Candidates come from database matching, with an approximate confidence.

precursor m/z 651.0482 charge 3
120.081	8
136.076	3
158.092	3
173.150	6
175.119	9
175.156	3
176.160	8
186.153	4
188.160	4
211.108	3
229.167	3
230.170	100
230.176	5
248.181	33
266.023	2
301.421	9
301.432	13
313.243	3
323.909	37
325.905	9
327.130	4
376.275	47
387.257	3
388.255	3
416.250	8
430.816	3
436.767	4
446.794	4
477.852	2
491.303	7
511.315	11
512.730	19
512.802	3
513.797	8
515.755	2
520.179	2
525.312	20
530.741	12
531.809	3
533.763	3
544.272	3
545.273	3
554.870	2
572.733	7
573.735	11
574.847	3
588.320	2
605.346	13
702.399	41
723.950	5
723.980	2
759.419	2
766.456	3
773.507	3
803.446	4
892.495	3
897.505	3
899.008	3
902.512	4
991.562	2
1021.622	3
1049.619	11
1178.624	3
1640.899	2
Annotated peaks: 376.275 -> y1 +K[+229.1629], 491.303 -> y2 +D, 605.346 -> y3 +N, 702.399 -> y4 +P, 803.446 -> y5 +T, 902.512 -> y6 +V, 1178.624 -> y8 +FE, 416.250 -> b1 +[+229.1629]-W, 773.507 -> b2 +K[+229.1629], 387.257 -> b2 2+, 1049.619 -> b4 +FE, 525.312 -> b4 2+, 574.847 -> b5 2+ +V, 588.320 -> y3-NH3, 388.255 -> a1, 1021.622 -> a4, 327.130 -> int PND, 120.081 -> imm. F, 230.170 -> cleaved tag
Plausible peptides:
  [+229.1629]-WK[+229.1629]FEVTPNDK[+229.1629] (confidence 99%)
Mods: a TMT 6/10/11-plex tag on the N-terminus, a TMT 6/10/11-plex tag on K2 and a TMT 6/10/11-plex tag on K10
Formula: C83[13C]12H146N17[15N]3O23
Monoisotopic mass: 1950.1183 Da
Precursor mass error: +2.3 ppm
Bond coverage: 8 of 9
Protein: Diacylglycerol kinase beta (Dgkb, Q6NS52)
Residues the ladder does not order: F3-E4

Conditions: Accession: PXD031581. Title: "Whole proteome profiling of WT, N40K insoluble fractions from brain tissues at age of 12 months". Species of origin: Mus musculus. The sample: run type: fraction series; material: hippocampus; time: 12 months of age; extract: RIPA-insoluble fraction (8 M urea, 2% SDS); tmt mix: wild type and N40K transgenic; fraction: 30. Digestion protease: trypsin. Acquisition details: instrument Q Exactive HF, fragmentation HCD.